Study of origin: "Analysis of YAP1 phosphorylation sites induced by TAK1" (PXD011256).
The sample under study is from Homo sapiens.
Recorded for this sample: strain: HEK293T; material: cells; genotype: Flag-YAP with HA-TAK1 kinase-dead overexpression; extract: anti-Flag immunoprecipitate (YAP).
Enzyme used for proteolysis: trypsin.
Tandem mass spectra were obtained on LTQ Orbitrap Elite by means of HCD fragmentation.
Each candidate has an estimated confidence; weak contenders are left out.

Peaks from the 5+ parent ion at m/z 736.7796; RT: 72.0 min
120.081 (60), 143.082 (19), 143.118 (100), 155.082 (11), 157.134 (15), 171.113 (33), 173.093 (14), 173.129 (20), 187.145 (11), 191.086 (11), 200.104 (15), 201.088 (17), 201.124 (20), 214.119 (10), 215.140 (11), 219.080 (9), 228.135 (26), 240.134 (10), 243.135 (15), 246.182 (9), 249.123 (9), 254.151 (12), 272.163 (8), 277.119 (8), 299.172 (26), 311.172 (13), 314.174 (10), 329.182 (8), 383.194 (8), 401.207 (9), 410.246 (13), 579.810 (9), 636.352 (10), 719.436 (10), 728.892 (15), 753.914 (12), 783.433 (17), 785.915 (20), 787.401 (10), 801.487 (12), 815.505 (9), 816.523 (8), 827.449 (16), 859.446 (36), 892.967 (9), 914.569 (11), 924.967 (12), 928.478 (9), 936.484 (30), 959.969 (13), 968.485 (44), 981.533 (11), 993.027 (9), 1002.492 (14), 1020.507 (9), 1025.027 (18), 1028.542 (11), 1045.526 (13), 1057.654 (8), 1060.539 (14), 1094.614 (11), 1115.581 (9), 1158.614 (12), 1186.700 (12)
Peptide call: GIGTVTFEQSIEAVQAISMFNGQLLFDRPM[Oxidation]HVK
Certainty: 99%
Mods: oxidation on M30; Molecular formula: C164H259N43O49S2; Calculated mass: 3678.8538 Da; Precursor mass error: +2.1 ppm; Bonds covered: 16 of 32; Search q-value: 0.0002; Source protein: Heterogeneous nuclear ribonucleoprotein M (HNRNPM, P52272); Position in protein: 245-277; Neutral mass: 3678.862 Da
Fragment ions: a2 143.118; imm. F 120.081; y16++ 968.485; y14++ 859.446; b2 171.113; y16-CH4SO++ 936.484; AVQ internal 299.172; b3 228.135; y13++ 785.915; TV-CO internal 173.129; TV internal 201.124; y17++ 1025.027; y6 783.433; EA internal 201.088; y14-CH4SO++ 827.449; y12++ 728.892; QA internal 200.104; IE internal 243.135; b10-H2O 1002.492; y18++ 1060.539; EA-CO internal 173.093; y8 1045.526; y16-NH3++ 959.969; b4-H2O 311.172; y15++ 924.967; y9 1158.614; y13-CH4SO++ 753.914; IGT-H2O internal 254.151; y18-CH4SO++ 1028.542; y8-CH4SO 981.533; IE-CO internal 215.140; y9-CH4SO 1094.614; SM-CO internal 191.086; b8-H2O 787.401; IEA internal 314.174; y10++ 636.352; y6-CH4SO 719.436; y2 246.182; y17-CH4SO++ 993.027; y15-CH4SO++ 892.967; SIEA internal 401.207; b11-H2O 1115.581; b10 1020.507; TF internal 249.123; y9++ 579.810; SM internal 219.080; FE internal 277.119; IGT internal 272.163; b4 329.182